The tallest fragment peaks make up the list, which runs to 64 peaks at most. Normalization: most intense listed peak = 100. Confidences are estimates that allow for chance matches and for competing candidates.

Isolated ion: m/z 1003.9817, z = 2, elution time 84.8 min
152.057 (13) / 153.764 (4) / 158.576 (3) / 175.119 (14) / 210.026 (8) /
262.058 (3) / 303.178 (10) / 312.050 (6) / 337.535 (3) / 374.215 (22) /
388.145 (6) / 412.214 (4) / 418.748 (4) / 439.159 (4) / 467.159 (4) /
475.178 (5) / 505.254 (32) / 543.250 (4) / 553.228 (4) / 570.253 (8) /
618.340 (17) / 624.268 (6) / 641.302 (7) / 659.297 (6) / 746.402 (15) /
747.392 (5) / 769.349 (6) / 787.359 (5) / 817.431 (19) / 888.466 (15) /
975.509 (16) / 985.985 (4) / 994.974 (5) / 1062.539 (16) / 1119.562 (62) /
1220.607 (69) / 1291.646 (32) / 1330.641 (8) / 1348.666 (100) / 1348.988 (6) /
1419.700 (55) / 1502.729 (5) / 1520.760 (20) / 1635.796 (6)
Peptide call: LSN(deam)GNTAGATGSSAAQIMAQR (moderate); else LSNGN(deam)TAGATGSSAAQIMAQR (very weak)
The fragments leave the site open.
Measured neutral mass: 2005.949 Da
Peak labels for the leading candidate: y1 (175.119); y2 (303.178); y3 (374.215); internal N(deam)GNT (388.145); y4 (505.254); b6-H2O (570.253); y5 (618.340); b7 (659.297); y6 (746.402); b9-H2O (769.349); b9 (787.359); y7 (817.431); y8 (888.466); y9 (975.509); prec-H2O++ (994.974); y10 (1062.539); y11 (1119.562); y12 (1220.607); y13 (1291.646); y14-H2O (1330.641); y14 (1348.666); y15 (1419.700); b17 (1502.729); y16 (1520.760)

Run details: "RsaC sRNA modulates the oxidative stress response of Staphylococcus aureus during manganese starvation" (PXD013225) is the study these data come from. The sample was obtained from Staphylococcus aureus. Recorded for this sample: material: cytoplasmic proteins; method: label-free nanoLC-MS/MS. Protease: trypsin.